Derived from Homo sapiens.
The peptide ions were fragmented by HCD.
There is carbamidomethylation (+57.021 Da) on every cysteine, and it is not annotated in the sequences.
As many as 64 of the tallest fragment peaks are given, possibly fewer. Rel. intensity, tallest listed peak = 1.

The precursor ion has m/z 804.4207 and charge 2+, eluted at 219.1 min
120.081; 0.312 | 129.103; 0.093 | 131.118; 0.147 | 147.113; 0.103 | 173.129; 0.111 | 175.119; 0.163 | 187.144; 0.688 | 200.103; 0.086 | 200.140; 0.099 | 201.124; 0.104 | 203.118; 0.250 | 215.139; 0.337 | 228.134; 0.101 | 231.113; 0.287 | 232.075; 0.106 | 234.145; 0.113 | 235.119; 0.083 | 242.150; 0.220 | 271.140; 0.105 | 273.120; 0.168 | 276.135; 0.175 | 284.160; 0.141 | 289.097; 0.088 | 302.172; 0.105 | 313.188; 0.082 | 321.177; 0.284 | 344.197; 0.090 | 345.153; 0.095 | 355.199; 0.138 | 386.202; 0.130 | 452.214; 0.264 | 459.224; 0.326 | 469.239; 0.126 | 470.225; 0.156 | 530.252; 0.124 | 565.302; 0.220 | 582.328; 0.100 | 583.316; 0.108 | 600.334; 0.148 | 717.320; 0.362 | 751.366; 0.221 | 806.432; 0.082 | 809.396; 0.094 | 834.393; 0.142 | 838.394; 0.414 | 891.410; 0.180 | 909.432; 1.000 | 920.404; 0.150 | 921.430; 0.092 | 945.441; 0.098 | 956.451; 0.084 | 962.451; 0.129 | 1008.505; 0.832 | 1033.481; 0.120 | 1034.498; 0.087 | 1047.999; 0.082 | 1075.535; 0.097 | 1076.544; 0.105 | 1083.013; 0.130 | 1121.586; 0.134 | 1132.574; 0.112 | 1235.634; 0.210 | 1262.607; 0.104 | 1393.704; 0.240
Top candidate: TLSANLVASGELMSSK
Match confidence: 99%
PTMs: none; Chemical formula: C67H118N18O25S; Theoretical neutral mass: 1606.8236 Da; Backbone bonds with an ion: 13 of 15; Source protein: U5 small nuclear ribonucleoprotein 200 kDa helicase (SNRNP200, O75643); Species: Homo sapiens; Neutral mass: 1606.827 Da
Fragment ions:
129.103  y1-H2O
147.113  y1
173.129  internal-LS-CO
187.144  a2
200.140  internal-NL-CO
201.124  internal-LS
215.139  b2
228.134  internal-NL
234.145  y2
273.120  internal-SAN
284.160  b3-H2O
302.172  b3
321.177  y3
355.199  b4-H2O
386.202  internal-LSAN
452.214  y4
469.239  b5-H2O
470.225  b5-NH3
565.302  y5
582.328  b6-H2O
600.334  b6
751.366  y7
838.394  y8
909.432  y9
1008.505  y10
1121.586  y11
1235.634  y12
1393.704  y14